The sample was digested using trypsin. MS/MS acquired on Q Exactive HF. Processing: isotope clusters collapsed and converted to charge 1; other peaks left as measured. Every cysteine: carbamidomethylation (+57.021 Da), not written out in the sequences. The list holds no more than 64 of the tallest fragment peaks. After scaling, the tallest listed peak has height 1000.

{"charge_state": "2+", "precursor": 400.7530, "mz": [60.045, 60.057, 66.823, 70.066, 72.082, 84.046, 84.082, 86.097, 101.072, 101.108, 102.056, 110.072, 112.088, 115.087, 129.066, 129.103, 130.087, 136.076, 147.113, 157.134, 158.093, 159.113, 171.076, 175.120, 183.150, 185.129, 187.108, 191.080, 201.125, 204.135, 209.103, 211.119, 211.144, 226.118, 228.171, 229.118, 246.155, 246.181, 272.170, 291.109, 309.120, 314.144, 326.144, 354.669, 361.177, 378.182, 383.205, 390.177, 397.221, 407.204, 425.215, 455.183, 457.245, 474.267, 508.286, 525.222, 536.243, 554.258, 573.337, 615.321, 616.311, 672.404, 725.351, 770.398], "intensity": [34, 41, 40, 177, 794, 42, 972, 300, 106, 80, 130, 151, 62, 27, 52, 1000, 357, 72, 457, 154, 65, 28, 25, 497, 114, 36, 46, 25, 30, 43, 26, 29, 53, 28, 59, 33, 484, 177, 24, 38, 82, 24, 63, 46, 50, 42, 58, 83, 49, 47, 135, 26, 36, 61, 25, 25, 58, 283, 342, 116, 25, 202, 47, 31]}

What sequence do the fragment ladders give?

The neutral mass calculated from the precursor m/z 400.7530 and charge 2+ is 799.491 Da.

The y ions, taken from the C-terminus, build up from water plus a proton (19.018):
y1 175.120: +156.102 = R
y2 246.155: +71.035 = A
y4 474.267: +228.112 = possibly D + L/I, or E + V, or M + P
y5 573.337: +99.070 = V
y6 672.404: +99.067 = V
The last y ion falls 128.09 short of MH+, which corresponds to K

These singly charged ions give only part of the sequence: KVV{228.112}AR.

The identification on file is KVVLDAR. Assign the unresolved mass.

LD weighs 228.111, for the gap of 228.112.
The peptide's calculated mass is 799.492 Da.

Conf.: almost certain, 99%
Annotation:
175.120 → y1
246.155 → y2
474.267 → y4
573.337 → y5
672.404 → y6
228.171 → b2
158.093 → y1-NH3
457.245 → y4-NH3
211.144 → b2-NH3
101.108 → a1
72.082 → immonium V
84.082 → immonium K-NH3
86.097 → immonium L/I
112.088 → immonium R-NH3